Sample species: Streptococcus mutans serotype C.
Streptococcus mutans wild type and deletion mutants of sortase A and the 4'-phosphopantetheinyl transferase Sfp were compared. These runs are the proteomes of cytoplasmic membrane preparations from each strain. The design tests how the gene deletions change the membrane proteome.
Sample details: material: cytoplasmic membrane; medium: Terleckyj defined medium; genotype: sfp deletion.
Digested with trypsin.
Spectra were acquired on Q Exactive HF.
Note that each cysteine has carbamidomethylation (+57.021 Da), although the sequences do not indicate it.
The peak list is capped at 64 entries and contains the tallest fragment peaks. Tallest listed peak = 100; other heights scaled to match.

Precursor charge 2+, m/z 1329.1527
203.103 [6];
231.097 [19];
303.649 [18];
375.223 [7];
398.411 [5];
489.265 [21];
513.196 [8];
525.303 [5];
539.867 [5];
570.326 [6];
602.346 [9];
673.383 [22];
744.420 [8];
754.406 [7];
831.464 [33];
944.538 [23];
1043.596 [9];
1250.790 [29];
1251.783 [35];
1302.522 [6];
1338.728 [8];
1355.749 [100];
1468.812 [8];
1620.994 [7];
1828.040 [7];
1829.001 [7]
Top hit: TEYSFDSGSTNLPSQVLSAALNLDK [90%]
Mods: none; Precursor error: +1.5 ppm; Bonds covered: 11 of 24; Neutral mass: 2656.291 Da; Residues the ladder does not order: T1-E2, Y3-N11, P13-Q15, L23-K25
Marked peaks:
- y3, 375.22
- y4, 489.27
- y5, 602.35
- y6, 673.38
- y7, 744.42
- y8, 831.46
- y9, 944.54
- y10, 1043.60
- y13, 1355.75
- y14, 1468.81
- b2, 231.10
- y13-NH3, 1338.73
- a2, 203.10
- int. YSFD, 513.20
- int. PSQVL, 525.30